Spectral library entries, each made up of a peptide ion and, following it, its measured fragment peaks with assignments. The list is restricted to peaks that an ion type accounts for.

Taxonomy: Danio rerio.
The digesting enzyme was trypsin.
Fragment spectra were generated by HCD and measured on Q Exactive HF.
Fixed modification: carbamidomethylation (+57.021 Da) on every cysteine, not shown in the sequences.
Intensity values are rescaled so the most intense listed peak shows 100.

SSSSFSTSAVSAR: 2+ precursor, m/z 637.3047
147.076 10.4 <a2>, 175.071 16.4 <b2>,
244.093 20.3 <b3-H2O>, 331.125 10.7 <b4-H2O>,
333.188 24.0 <y3>, 478.192 8.5 <b5-H2O>,
590.327 35.5 <y6>, 691.373 38.0 <y7>,
778.407 100.0 <y8>, 925.476 36.6 <y9>,
1012.513 18.5 <y10>, 1099.542 17.3 <y11>
Reliability: 0.99

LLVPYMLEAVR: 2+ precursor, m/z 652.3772
175.119 3.8 <y1>, 199.181 32.0 <a2>,
227.176 59.3 <b2>, 314.172 2.5 <internal LEA>,
326.244 4.7 <b3>, 345.224 2.9 <y3>,
392.164 3.6 <internal PYM>, 413.238 2.6 <internal LEAV>,
474.268 5.3 <y4>, 489.758 30.4 <y8²⁺>,
539.293 4.6 <y9²⁺>, 587.355 9.0 <y5>,
718.392 19.2 <y6>, 881.457 15.8 <y7>,
978.509 100.0 <y8>, 1077.583 10.4 <y9>
Reliability: 0.99